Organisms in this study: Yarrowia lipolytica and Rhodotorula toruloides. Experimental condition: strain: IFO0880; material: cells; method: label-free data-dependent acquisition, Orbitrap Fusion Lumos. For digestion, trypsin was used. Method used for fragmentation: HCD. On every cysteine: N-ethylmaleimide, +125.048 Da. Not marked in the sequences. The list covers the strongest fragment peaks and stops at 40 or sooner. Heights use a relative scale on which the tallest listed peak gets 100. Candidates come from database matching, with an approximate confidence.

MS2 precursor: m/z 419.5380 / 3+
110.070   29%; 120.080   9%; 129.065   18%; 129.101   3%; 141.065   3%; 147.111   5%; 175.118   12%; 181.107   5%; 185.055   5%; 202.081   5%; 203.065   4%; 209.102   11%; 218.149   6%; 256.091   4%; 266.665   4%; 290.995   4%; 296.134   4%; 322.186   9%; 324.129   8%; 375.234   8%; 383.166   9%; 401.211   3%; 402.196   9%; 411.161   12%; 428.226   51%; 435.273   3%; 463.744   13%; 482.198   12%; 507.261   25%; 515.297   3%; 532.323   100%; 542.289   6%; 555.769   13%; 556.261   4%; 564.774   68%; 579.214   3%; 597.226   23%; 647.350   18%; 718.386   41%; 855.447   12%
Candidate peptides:
* GADSAHADPLFR, probability 0.99
Modifications: none; Formula: C54H81N17O18; Calculated monoisotopic mass: 1255.5945 Da; Explained intensity: 82%; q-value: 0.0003; Precursor neutral mass: 1255.592 Da; Residues whose order the peaks leave open: G1-A2
Annotation: 110.070 immonium H; 120.080 immonium F; 129.065 b2; 175.118 y1; 181.107 int(AH-28); 185.055 int(DS-18); 203.065 int(DS); 209.102 int(AH); 266.665 y4^2+; 296.134 int(SAH); 322.186 y2; 324.129 int(HAD); 411.161 int(DSAH); 428.226 y7^2+; 435.273 y3; 463.744 y8^2+; 507.261 y9^2+; 515.297 y4-17; 532.323 y4; 555.769 y10-18^2+; 556.261 y10-17^2+; 564.774 y10^2+; 647.350 y5; 718.386 y6; 855.447 y7